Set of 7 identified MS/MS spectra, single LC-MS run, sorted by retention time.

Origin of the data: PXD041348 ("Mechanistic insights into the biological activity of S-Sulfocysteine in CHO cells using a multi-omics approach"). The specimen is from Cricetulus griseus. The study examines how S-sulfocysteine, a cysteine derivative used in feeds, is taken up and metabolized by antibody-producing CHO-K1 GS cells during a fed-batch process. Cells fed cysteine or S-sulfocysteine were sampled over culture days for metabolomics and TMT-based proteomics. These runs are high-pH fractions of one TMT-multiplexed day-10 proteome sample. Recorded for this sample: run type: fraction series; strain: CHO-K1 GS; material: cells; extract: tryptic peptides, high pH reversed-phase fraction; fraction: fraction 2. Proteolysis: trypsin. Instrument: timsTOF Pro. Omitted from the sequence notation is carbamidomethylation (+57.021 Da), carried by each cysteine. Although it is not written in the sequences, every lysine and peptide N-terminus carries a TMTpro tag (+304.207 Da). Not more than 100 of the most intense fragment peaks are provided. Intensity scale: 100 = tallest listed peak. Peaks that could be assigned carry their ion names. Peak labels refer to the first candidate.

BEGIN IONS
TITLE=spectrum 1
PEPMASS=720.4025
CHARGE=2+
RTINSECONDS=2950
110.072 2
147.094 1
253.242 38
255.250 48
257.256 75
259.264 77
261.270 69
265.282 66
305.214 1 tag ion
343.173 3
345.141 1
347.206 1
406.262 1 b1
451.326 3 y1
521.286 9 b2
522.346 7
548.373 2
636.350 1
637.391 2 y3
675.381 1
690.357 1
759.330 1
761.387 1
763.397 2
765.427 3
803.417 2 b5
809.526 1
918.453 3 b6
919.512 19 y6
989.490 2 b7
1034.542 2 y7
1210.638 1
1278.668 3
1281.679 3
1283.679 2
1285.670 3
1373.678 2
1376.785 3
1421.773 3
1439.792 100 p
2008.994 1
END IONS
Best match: TDPGQDAK
Confidence: 0.90
Modified residues: only the fixed ones
Matched intensity: 26%
Precursor neutral mass: 1438.790 Da

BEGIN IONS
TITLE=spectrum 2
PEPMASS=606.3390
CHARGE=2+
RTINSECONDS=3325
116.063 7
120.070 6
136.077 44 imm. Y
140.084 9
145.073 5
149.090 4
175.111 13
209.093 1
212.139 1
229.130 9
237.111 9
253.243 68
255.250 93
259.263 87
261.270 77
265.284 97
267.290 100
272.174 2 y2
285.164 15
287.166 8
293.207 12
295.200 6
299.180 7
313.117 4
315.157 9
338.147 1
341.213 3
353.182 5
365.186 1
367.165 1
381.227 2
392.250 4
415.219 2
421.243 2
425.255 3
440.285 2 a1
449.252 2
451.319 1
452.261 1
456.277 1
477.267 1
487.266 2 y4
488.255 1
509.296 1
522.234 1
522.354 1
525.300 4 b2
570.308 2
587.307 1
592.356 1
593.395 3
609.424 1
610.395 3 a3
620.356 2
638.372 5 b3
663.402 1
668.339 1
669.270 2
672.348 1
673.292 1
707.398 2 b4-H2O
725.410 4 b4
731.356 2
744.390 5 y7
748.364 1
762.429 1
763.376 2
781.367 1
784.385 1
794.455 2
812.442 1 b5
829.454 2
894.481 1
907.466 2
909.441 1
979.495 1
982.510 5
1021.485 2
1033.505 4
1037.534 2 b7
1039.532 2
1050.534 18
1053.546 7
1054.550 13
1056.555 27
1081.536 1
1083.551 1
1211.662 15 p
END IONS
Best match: YGLSSQPR
Confidence: 0.90
Modified residues: only the fixed ones
Matched intensity: 10%
Precursor neutral mass: 1210.663 Da

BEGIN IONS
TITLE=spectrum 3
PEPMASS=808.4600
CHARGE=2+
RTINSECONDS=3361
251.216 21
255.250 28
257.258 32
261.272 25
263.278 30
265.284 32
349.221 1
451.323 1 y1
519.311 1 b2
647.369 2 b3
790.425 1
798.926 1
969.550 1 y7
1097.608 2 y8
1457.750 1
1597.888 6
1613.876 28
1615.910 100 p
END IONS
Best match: VDQGTTSTAK
Confidence: 0.90
Modified residues: only the fixed ones
Matched intensity: 34%
Precursor neutral mass: 1614.905 Da

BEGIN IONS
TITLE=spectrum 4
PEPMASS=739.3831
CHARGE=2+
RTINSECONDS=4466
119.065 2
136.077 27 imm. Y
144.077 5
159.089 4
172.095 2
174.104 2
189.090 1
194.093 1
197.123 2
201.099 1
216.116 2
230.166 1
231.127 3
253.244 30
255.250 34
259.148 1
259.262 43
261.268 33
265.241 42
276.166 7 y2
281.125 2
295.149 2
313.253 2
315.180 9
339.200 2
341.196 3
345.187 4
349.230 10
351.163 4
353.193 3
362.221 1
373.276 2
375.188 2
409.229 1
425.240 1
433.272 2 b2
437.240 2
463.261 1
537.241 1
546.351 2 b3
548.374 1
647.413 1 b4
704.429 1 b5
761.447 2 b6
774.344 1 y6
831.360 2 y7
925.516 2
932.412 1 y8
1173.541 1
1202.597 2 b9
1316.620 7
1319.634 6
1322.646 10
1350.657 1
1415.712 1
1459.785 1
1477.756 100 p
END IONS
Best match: GALTGGYYDTR
Confidence: 0.90
Modified residues: only the fixed ones
Matched intensity: 34%
Precursor neutral mass: 1476.752 Da

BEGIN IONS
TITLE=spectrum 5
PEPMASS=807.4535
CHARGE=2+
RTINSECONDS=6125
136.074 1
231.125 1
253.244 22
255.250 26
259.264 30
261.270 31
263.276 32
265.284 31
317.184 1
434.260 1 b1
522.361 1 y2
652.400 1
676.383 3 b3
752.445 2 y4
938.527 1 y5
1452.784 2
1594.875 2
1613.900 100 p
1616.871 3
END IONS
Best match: ELEWTEAK
Confidence: 0.90
Modified residues: only the fixed ones
Matched intensity: 37%
Precursor neutral mass: 1612.892 Da

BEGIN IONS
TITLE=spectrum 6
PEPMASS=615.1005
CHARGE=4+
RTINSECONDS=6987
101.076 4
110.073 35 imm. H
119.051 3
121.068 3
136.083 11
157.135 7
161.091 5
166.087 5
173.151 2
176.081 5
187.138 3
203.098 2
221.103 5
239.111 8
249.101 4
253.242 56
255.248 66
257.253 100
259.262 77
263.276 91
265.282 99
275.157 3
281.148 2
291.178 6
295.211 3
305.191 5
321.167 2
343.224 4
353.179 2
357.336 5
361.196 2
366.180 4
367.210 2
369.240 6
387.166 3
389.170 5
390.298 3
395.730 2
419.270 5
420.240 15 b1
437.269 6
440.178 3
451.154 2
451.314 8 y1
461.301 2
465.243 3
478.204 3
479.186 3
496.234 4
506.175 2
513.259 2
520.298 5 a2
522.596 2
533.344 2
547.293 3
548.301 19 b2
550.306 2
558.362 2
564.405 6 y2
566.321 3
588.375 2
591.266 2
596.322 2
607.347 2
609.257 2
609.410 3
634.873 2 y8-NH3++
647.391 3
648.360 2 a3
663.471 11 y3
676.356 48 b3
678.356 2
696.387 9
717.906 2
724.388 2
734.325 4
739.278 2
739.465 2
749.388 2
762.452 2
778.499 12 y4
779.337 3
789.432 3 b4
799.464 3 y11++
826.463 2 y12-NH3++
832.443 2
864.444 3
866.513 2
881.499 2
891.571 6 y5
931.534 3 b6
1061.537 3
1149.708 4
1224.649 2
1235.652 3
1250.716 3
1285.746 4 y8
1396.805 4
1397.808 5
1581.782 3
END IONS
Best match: DQQLAALQQEHLDVIK
Confidence: 0.99
Modified residues: only the fixed ones
Matched intensity: 20%
Precursor neutral mass: 2456.373 Da

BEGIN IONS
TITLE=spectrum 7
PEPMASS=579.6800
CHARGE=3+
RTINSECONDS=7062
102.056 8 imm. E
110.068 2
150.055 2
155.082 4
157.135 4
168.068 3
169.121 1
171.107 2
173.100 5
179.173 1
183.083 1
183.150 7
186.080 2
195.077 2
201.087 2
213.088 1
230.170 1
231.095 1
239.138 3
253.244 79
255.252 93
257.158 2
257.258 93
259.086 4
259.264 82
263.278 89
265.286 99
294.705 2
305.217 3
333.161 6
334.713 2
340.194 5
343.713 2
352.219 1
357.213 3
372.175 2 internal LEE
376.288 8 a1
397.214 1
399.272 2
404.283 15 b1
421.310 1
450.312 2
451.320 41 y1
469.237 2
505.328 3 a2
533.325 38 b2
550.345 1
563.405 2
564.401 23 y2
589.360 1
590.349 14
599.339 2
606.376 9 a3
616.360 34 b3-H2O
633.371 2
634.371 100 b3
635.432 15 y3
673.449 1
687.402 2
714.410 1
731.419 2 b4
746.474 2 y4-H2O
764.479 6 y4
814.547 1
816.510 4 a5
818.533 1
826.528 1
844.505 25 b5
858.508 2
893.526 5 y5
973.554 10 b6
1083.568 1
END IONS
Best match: VETPLEEAIK
Confidence: 0.99
Modified residues: only the fixed ones
Matched intensity: 35%
Precursor neutral mass: 1736.018 Da